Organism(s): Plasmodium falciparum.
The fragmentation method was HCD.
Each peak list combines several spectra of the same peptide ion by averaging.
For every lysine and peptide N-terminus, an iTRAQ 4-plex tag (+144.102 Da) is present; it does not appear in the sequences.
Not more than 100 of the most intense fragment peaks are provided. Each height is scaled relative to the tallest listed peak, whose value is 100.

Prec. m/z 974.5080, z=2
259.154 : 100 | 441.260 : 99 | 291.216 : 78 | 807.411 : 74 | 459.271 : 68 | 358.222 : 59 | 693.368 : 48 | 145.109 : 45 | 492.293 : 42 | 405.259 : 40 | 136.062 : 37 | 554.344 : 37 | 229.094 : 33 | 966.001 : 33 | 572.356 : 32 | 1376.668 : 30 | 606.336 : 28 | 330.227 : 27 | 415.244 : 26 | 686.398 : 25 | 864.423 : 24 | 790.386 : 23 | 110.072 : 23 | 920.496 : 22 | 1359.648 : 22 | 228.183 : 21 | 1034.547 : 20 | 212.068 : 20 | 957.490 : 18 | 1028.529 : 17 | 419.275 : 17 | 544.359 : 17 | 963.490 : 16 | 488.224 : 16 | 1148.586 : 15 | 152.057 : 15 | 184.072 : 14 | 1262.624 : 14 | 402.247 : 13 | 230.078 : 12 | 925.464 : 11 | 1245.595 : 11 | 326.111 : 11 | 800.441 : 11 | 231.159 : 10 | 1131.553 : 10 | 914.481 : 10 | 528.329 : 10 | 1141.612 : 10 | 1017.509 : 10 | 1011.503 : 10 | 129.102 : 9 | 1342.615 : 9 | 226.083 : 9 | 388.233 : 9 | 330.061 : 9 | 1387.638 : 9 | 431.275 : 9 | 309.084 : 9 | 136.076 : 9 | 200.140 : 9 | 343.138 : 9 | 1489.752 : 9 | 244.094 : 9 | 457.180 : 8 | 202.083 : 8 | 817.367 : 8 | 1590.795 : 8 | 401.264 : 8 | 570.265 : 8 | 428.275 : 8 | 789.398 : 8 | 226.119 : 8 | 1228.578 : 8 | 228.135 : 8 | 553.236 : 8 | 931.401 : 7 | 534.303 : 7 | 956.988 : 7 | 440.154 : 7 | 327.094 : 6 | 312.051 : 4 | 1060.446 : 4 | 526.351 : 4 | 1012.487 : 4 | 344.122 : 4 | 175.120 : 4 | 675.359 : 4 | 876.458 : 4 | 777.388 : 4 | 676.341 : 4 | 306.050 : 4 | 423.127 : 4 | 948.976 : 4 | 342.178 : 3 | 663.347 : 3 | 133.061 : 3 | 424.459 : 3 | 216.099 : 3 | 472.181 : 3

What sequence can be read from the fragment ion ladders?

Precursor m/z 974.5080 at 2+ works out to 1947.001 Da neutral mass.

y series read C-terminus first; origin at water plus a proton (19.018):
y1 291.216: +272.198 = K(+144.10)
y2 405.259: +114.043 = N
y3 492.293: +87.034 = S
y4 606.336: +114.043 = N
y5 693.368: +87.032 = S
y6 807.411: +114.043 = N
y7 920.496: +113.085 = L/I
y8 1034.547: +114.051 = N
y9 1148.586: +114.039 = N
y10 1262.624: +114.038 = N
y11 1376.668: +114.044 = N
y12 1489.752: +113.084 = L/I
y13 1590.795: +101.043 = T
Taking the last y ion from MH+ leaves 357.21 = tentatively G + R, or N + V, after taking off the terminal +144.10, order unknown

The b ladder begins at 1.007 (a proton) and is read from the N-terminus:
b1 259.154: +258.147 = N with the terminal +144.10
b2 358.222: +99.068 = V
b3 459.271: +101.049 = T
b4 572.356: +113.085 = L/I
b5 686.398: +114.042 = N
b6 800.441: +114.043 = N
b7 914.481: +114.040 = N
b8 1028.529: +114.048 = N
b9 1141.612: +113.083 = L/I

Match: NVTINNNNINSNSNK, calculated mass 1947.001 Da. The mass differences alone cannot distinguish L from I.

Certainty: secure
Fragment ions: 145.109: intact tag, 184.072: int. NS-H2O, 200.140: int. IN-CO, 202.083: int. NS, 228.135: int. IN, 229.094: int. NN, 231.159: a1, 259.154: b1, 291.216: y1, 330.227: a2, 342.178: int. INN, 343.138: int. NNN, 358.222: b2, 388.233: y2-NH3, 405.259: y2, 431.275: a3, 441.260: b3-H2O, 457.180: int. NNNN, 459.271: b3, 492.293: y3, 544.359: a4, 554.344: b4-H2O, 572.356: b4, 606.336: y4, 675.359: y5-H2O, 676.341: y5-NH3, 686.398: b5, 693.368: y5, 789.398: y6-H2O, 790.386: y6-NH3, 800.441: b6, 807.411: y6, 914.481: b7, 920.496: y7, 966.001: p-NH3++, 1011.503: b8-NH3, 1017.509: y8-NH3, 1028.529: b8, 1034.547: y8, 1131.553: y9-NH3, 1141.612: b9, 1148.586: y9, 1245.595: y10-NH3, 1262.624: y10, 1359.648: y11-NH3, 1376.668: y11, 1489.752: y12, 1590.795: y13